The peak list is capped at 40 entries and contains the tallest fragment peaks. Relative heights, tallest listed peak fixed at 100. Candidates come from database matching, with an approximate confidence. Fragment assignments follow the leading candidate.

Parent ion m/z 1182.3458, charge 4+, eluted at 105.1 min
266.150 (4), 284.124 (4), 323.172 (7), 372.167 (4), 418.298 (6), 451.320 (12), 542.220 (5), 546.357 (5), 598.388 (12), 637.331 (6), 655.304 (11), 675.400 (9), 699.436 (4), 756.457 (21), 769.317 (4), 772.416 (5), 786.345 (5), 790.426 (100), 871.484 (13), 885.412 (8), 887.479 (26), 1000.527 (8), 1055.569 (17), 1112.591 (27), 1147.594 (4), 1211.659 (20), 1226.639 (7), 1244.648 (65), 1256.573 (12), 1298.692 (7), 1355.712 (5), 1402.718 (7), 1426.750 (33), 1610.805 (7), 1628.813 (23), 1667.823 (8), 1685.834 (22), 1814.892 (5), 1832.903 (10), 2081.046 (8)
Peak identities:
451.320,y1 +K[TMTpro]
598.388,y2 +F
699.436,y3 +T
756.457,y4 +G
871.484,y5 +D
1000.527,y6 +E
1147.594,y7 +F
1244.648,y8 +P
1402.718,y10 +GT
1628.813,y12 +PE
1685.834,y13 +G
1832.903,y14 +F
418.298,b1 +[TMTpro]-L
546.357,b2 +Q
675.400,b3 +E
790.426,b4 +D
887.479,b5 +P
1055.569,b7 +PA
1112.591,b8 +G
1211.659,b9 +V
1298.692,b10 +S
1355.712,b11 +G
1426.750,b12 +A
2081.046,b18
1226.639,y8-H2O
1667.823,y13-H2O
1814.892,y14-H2O
772.416,b4-H2O
266.150,int(PPA)
284.124,int(GPE)
323.172,int(PPAG)
372.167,int(WNA)
542.220,int(PSENN)
655.304,int(PSENNI)
Suggested sequence: [TMTpro]-LQEDPPAGVSGAPSENNIMVWNAVIFGPEGTPFEDGTFK[TMTpro] (confidence 99%)
Mods: a TMTpro tag on the N-terminus and a TMTpro tag on K39
Chemical formula: C201[13C]14H323N47[15N]4O66S
Error: -0.4 ppm
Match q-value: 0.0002
Protein: Ubiquitin-conjugating enzyme E2A (Ube2a, A0A0G2K8F7)
Measured neutral mass: 4725.354 Da
Order taken from the database: P6-A7, P13-I18, M19-I25, P28-E29, G30-T31

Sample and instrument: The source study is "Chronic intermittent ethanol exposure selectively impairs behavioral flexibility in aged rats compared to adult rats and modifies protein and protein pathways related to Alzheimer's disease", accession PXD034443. The analysed material came from Rattus norvegicus. The sample: material: hippocampus; time: aged (70 weeks old at start); tmt mix: ethanol gavage and water gavage rats; fraction: 1. The peptides come from proteins digested with trypsin. The experiment used Q Exactive HF as its mass spectrometer.